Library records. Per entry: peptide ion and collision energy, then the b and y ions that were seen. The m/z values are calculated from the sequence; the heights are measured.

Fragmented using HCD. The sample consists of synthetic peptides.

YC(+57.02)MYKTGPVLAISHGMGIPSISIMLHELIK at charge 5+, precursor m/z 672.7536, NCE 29
1) <p m="147.11" h="38"/> = y1
2) <p m="187.14" h="5"/> = y3^2
3) <p m="260.20" h="11"/> = y2
4) <p m="320.19" h="11"/> = y5^2
5) <p m="324.10" h="100"/> = b2
6) <p m="373.28" h="6"/> = y3
7) <p m="442.26" h="18"/> = y7^2
8) <p m="452.69" h="6"/> = b7^2
9) <p m="455.14" h="16"/> = b3
10) <p m="460.94" h="23"/> = y12^3
11) <p m="498.80" h="13"/> = y8^2
12) <p m="502.32" h="13"/> = y4
13) <p m="542.32" h="32"/> = y9^2
14) <p m="550.75" h="6"/> = b9^2
15) <p m="598.86" h="11"/> = y10^2
16) <p m="622.96" h="15"/> = b17^3
17) <p m="626.01" h="16"/> = y17^3
18) <p m="639.38" h="41"/> = y5
19) <p m="655.02" h="16"/> = y18^3
20) <p m="690.90" h="76"/> = y12^2
21) <p m="716.40" h="26"/> = y20^3
22) <p m="752.47" h="39"/> = y6
23) <p m="754.09" h="30"/> = y21^3
24) <p m="788.72" h="10"/> = b22^3
25) <p m="819.46" h="15"/> = y23^3
26) <p m="838.47" h="18"/> = y24^3
27) <p m="869.98" h="14"/> = y16^2
28) <p m="883.51" h="52"/> = y7
29) <p m="933.94" h="26"/> = b17^2
30) <p m="990.48" h="52"/> = b18^2
31) <p m="1082.52" h="10"/> = b20^2
32) <p m="1083.62" h="25"/> = y9
33) <p m="1380.79" h="11"/> = y12

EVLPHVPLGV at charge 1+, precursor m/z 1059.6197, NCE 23
1) <p m="385.24" h="2"/> = y4
2) <p m="576.31" h="8"/> = b5
3) <p m="675.38" h="100"/> = b6
4) <p m="718.42" h="23"/> = y7
5) <p m="831.51" h="3"/> = y8
6) <p m="885.52" h="4"/> = b8
7) <p m="942.54" h="4"/> = b9

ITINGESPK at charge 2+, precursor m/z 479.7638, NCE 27
1) <p m="147.11" h="3"/> = y1
2) <p m="215.14" h="44"/> = b2
3) <p m="244.17" h="7"/> = y2
4) <p m="331.20" h="7"/> = y3
5) <p m="372.70" h="9"/> = y7^2
6) <p m="423.22" h="5"/> = y8^2
7) <p m="442.27" h="1"/> = b4
8) <p m="460.24" h="2"/> = y4
9) <p m="517.26" h="15"/> = y5
10) <p m="631.30" h="54"/> = y6
11) <p m="744.39" h="100"/> = y7
12) <p m="845.44" h="60"/> = y8

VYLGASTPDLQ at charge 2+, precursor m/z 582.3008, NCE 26
1) <p m="147.08" h="100"/> = y1
2) <p m="260.16" h="30"/> = y2
3) <p m="263.14" h="32"/> = b2
4) <p m="472.24" h="99"/> = y4
5) <p m="573.29" h="38"/> = y5
6) <p m="901.46" h="34"/> = y9

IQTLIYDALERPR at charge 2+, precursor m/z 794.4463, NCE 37
1) <p m="175.12" h="46"/> = y1
2) <p m="242.15" h="100"/> = b2
3) <p m="272.17" h="71"/> = y2
4) <p m="343.20" h="85"/> = b3
5) <p m="371.22" h="51"/> = y6^2
6) <p m="428.27" h="30"/> = y3
7) <p m="456.28" h="26"/> = b4
8) <p m="557.32" h="11"/> = y4
9) <p m="673.88" h="32"/> = y11^2
10) <p m="737.90" h="33"/> = y12^2
11) <p m="741.44" h="75"/> = y6
12) <p m="856.46" h="12"/> = y7
13) <p m="1019.53" h="56"/> = y8
14) <p m="1132.61" h="26"/> = y9
15) <p m="1245.69" h="15"/> = y10
16) <p m="1346.74" h="28"/> = y11

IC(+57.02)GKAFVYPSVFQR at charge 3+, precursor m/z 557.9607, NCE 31
1) <p m="175.12" h="5"/> = y1
2) <p m="225.63" h="1"/> = y3^2
3) <p m="274.12" h="8"/> = b2
4) <p m="275.16" h="1"/> = y4^2
5) <p m="303.18" h="3"/> = y2
6) <p m="318.68" h="1"/> = y5^2
7) <p m="331.14" h="1"/> = b3
8) <p m="339.18" h="1"/> = b6^2
9) <p m="367.20" h="47"/> = y6^2
10) <p m="388.71" h="3"/> = b7^2
11) <p m="448.73" h="5"/> = y7^2
12) <p m="450.25" h="15"/> = y3
13) <p m="459.24" h="1"/> = b4
14) <p m="470.24" h="1"/> = b8^2
15) <p m="498.27" h="1"/> = y8^2
16) <p m="530.28" h="2"/> = b5
17) <p m="549.31" h="14"/> = y4
18) <p m="636.35" h="37"/> = y5
19) <p m="671.37" h="1"/> = y11^2
20) <p m="677.34" h="6"/> = b6
21) <p m="699.88" h="2"/> = y12^2
22) <p m="733.40" h="100"/> = y6
23) <p m="776.41" h="22"/> = b7
24) <p m="779.90" h="6"/> = y13^2
25) <p m="896.46" h="11"/> = y7
26) <p m="939.48" h="8"/> = b8
27) <p m="995.53" h="3"/> = y8
28) <p m="1142.60" h="2"/> = y9
29) <p m="1213.64" h="2"/> = y10

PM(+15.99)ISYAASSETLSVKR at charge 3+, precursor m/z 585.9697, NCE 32
1) <p m="175.12" h="55"/> = y1
2) <p m="245.10" h="81"/> = b2
3) <p m="245.16" h="7"/> = y4^2
4) <p m="301.70" h="18"/> = y5^2
5) <p m="303.21" h="14"/> = y2
6) <p m="352.23" h="33"/> = y6^2
7) <p m="358.18" h="46"/> = b3
8) <p m="402.28" h="18"/> = y3
9) <p m="416.75" h="10"/> = y7^2
10) <p m="445.21" h="24"/> = b4
11) <p m="460.26" h="26"/> = y8^2
12) <p m="489.31" h="100"/> = y4
13) <p m="503.78" h="32"/> = y9^2
14) <p m="539.30" h="21"/> = y10^2
15) <p m="574.82" h="20"/> = y11^2
16) <p m="602.40" h="74"/> = y5
17) <p m="608.27" h="29"/> = b5
18) <p m="656.35" h="31"/> = y12^2
19) <p m="679.31" h="58"/> = b6
20) <p m="699.86" h="45"/> = y13^2
21) <p m="703.45" h="99"/> = y6
22) <p m="750.35" h="38"/> = b7
23) <p m="756.41" h="48"/> = y14^2
24) <p m="791.40" h="12"/> = b15^2
25) <p m="829.92" h="26"/> = y15^2
26) <p m="832.49" h="42"/> = y7
27) <p m="837.38" h="14"/> = b8
28) <p m="919.52" h="56"/> = y8
29) <p m="1006.55" h="47"/> = y9
30) <p m="1077.59" h="20"/> = y10